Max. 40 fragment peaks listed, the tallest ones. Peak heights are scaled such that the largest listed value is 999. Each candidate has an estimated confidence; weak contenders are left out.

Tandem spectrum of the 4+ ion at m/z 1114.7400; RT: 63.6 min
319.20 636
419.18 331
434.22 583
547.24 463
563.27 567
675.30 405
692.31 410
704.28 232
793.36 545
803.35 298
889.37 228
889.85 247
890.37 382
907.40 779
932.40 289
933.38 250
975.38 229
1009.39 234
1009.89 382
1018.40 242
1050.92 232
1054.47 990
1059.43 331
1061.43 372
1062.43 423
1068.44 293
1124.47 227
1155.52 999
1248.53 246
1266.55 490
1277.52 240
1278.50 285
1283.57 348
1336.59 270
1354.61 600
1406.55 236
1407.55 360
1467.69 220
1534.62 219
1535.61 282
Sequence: SGHHQQQEESEEQNEGNSVLSGFSSEFLAQTFNTEEDTAK [0.99]
Modified residues: none
Theoretical neutral mass: 4454.9283 Da
Share of listed intensity explained: 84%
Bonds covered: 22 of 39
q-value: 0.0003
Precursor neutral mass: 4454.931 Da
Residues the ladder does not order: S1-H4, S10-E11, N14-S18, V19-L20, S21-F27, T38-K40
Peak assignments: y3 319.20 | b4 419.18 | y4 434.22 | b5 547.24 | y5 563.27 | b6 675.30 | y6 692.31 | y7 793.36 | b7 803.35 | y8-NH3 890.37 | y8 907.40 | b8 932.40 | b18-H2O^2 1009.39 | b18-NH3^2 1009.89 | b18^2 1018.40 | y9 1054.47 | b19-NH3^2 1059.43 | b9 1061.43 | b9 iso1 1062.43 | b20^2 1124.47 | y10 1155.52 | y11-NH3 1266.55 | b11 1277.52 | y11 1283.57 | y12-H2O 1336.59 | y12 1354.61 | b12 1406.55 | b12 iso1 1407.55 | y13 1467.69 | b13 1534.62

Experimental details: Enzyme: trypsin. The fragments were produced by HCD.